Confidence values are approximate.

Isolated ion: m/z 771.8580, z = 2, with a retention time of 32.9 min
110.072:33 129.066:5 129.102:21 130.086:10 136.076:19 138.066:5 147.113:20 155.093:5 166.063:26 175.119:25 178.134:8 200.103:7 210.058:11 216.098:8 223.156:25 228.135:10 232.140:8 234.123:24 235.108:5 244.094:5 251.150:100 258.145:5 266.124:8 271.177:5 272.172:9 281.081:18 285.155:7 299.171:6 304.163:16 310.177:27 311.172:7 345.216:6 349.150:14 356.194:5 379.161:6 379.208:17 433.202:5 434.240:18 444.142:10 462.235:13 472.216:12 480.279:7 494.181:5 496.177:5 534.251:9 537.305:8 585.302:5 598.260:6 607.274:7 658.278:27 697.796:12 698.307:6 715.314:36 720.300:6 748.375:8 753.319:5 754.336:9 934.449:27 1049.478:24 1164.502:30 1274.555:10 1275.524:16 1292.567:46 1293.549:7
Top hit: LHQDN(+0.98)GETITEER (almost certain)
Monoisotopic mass: 1541.6958 Da
Bonds covered: 10 of 12
Protein's organism: Caenorhabditis elegans
Order not shown by the fragments: G6-E7, T8-I9
Explained peaks:
* 110.072 = imm H
* 175.119 = y1+
* 216.098 = internal QD-CO
* 223.156 = a2+
* 244.094 = internal QD
* 251.150 = b2+
* 266.124 = internal HQ
* 304.163 = y2+
* 379.208 = b3+
* 433.202 = y3+
* 496.177 = internal HQDN(+0.98)
* 534.251 = y4+
* 715.314 = y12++
* 748.375 = y6+
* 934.449 = y8+
* 1049.478 = y9+
* 1164.502 = y10+
* 1274.555 = y11-H2O+
* 1275.524 = y11-NH3+
* 1292.567 = y11+

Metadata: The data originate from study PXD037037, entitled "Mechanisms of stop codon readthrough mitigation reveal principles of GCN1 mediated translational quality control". The study covers Caenorhabditis elegans and Homo sapiens. Peptides were generated by digestion with trypsin. The measurements used Q Exactive HF as the mass spectrometer and HCD for fragmentation.